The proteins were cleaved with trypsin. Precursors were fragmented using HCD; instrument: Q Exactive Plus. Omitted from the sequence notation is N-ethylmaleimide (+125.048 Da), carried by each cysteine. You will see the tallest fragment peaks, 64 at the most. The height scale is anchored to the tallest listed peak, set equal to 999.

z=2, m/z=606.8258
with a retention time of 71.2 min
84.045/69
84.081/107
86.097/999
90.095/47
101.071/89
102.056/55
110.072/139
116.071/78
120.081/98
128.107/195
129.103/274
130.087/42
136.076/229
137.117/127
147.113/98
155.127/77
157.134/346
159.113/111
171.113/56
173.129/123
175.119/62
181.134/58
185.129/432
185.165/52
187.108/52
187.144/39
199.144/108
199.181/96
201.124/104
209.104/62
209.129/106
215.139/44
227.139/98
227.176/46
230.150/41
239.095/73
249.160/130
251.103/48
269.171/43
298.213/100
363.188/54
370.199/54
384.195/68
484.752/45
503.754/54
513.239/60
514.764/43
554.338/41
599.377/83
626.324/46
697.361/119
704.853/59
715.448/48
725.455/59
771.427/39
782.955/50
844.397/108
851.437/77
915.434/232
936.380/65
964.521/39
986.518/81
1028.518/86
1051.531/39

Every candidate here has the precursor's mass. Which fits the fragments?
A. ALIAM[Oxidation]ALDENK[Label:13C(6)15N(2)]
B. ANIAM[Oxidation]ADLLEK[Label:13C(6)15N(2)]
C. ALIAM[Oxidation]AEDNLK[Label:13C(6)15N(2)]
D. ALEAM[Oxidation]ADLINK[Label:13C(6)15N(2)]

Answer A: ALIAM[Oxidation]ALDENK[Label:13C(6)15N(2)]. Compare the matched b and y ions: 11 for A, 1 for B, 9 for C and 5 for D.

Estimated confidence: almost certain
Peak assignments: imm. E-H2O (84.045) | imm. L/I (86.097) | imm. E (102.056) | y1-H2O (137.117) | y1 (155.127) | a2 (157.134) | b2 (185.129) | y2 (269.171) | b3 (298.213) | y4 (513.239) | y9^2 (514.764) | y5 (626.324) | y6 (697.361) | y7 (844.397) | y8-CH4SO (851.437) | y8 (915.434) | y9-CH4SO (964.521) | y9 (1028.518)